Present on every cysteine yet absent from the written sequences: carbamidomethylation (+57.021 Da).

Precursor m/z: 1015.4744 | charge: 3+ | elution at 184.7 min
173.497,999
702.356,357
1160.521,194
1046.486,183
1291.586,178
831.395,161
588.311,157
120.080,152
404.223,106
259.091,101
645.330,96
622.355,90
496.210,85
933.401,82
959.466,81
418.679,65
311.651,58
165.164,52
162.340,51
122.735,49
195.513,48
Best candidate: EEATTFSNAMLFALNIMNSQEGGPSTQR
Probability correct: 0.90
Other candidates: none
Calculated mass: 3043.4015 Da; Mass error: -0.1 ppm; Bonds covered: 10 of 27; Source protein: Ena/VASP-like protein (Evl, P70429); Organism: Mus musculus
Explained peaks:
702.356: y7
1160.521: y11
1046.486: y10
1291.586: y12
831.395: y8
588.311: y5
120.080: Imm-F
404.223: y3
259.091: b2
645.330: y6
933.401: b9-H2O
959.466: y9

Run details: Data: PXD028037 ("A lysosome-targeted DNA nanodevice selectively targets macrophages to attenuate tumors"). The sample analysed here came from Mus musculus. Protein digestion was performed with trypsin. Instrument used: Orbitrap Fusion Lumos. Fragmentation used: HCD.